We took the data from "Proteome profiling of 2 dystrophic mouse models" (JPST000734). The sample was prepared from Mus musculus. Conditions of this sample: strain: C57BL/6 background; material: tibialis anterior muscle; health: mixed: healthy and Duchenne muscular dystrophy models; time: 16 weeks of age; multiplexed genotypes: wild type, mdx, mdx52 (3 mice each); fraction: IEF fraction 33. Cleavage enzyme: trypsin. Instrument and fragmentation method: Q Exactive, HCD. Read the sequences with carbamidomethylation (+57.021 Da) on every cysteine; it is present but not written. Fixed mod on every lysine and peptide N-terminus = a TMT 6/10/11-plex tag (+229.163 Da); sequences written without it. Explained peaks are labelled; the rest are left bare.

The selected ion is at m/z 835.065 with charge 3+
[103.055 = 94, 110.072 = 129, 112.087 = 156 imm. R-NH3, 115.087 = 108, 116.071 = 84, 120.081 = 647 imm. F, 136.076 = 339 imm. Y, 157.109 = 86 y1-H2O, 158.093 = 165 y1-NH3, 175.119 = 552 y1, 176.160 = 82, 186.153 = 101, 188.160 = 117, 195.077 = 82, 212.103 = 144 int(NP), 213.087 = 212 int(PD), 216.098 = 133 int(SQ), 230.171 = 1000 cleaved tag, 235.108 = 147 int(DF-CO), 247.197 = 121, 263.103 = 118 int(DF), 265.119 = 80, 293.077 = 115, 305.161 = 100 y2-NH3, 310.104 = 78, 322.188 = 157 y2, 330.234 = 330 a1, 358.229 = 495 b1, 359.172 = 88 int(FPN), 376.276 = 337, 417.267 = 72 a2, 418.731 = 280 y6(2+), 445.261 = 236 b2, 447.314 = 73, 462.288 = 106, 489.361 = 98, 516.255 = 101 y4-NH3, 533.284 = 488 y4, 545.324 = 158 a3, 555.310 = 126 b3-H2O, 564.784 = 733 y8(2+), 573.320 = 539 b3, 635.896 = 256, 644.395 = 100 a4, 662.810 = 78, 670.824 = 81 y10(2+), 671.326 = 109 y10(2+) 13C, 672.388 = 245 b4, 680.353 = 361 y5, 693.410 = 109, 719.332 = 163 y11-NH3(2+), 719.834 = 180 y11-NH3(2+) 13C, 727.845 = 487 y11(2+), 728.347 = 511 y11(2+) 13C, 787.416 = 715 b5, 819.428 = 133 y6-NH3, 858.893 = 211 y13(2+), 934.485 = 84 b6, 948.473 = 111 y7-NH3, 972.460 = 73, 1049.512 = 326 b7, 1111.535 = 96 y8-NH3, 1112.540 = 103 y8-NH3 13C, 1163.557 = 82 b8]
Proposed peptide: QSQVDFDNPDYERFPNFR 99%
Protein: Hypoxia-inducible factor 1-alpha inhibitor (Hif1an, Q8BLR9)
Species: Mus musculus
Observed mass: 2502.173 Da
Order taken from the database: P9-D10, Y11-E12, P15-N16